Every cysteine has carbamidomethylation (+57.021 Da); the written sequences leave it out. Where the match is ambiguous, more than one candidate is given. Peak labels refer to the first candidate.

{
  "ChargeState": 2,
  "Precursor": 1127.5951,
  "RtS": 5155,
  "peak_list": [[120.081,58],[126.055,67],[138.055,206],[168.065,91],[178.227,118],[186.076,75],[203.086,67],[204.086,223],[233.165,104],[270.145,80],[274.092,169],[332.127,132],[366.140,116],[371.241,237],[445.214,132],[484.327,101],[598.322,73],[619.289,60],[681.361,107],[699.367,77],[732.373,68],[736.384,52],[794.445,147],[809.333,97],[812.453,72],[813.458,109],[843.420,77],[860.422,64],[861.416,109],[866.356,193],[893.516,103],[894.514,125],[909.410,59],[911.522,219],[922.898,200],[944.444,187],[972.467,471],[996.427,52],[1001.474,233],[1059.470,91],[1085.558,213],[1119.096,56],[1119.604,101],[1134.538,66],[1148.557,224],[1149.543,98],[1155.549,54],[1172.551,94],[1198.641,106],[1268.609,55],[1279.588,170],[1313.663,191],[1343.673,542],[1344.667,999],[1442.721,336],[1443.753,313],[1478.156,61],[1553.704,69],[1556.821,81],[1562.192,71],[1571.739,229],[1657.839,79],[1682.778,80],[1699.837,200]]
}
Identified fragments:
270.145  b3
598.322  b6
681.361  b7-H2O
699.367  b7
794.445  b8-H2O
812.453  b8
860.422  y8
893.516  b9-H2O
911.522  b9
1343.673  y12
1442.721  y13
Plausible peptides:
* PATLSQTIVPICLPDSGLSER, probability 0.90
PTMs: only the fixed ones | Molecular formula: C97H164N26O33S | Error: +3.6 ppm | Matched intensity: 19% | Cleavages seen: 6 of 20 | Neutral mass: 2253.176 Da

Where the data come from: The proteins underwent trypsin digestion. Peptides were fragmented with HCD and the spectra were recorded on Orbitrap Fusion Lumos.